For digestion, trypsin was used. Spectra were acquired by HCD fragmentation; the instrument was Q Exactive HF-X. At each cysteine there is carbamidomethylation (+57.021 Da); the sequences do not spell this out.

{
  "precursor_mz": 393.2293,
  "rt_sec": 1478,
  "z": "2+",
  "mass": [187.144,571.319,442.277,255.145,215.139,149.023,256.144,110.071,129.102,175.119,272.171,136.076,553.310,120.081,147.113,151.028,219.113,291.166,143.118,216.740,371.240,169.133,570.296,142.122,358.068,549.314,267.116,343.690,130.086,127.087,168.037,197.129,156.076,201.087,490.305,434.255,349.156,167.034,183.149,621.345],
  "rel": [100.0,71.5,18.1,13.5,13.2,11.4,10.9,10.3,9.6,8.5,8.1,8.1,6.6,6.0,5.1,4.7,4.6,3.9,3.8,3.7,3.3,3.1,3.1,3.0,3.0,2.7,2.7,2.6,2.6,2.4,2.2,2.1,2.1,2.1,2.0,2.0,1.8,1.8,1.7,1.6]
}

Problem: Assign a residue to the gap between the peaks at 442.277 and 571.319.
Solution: It works out to 129.042, which fits glutamate (E) (residue mass 129.043).

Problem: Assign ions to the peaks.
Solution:
a2: 187.14
y5: 571.32
y4: 442.28
y2-NH3: 255.15
b2: 215.14
y1: 175.12
y2: 272.17
y5-H2O: 553.31
y3: 371.24
b2-H2O: 197.13
int EA: 201.09

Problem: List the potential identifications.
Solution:
1. TIEAVPR (99%)

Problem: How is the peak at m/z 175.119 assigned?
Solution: The ion y1 accounts for m/z 175.119: the last residue (R), charge 1+.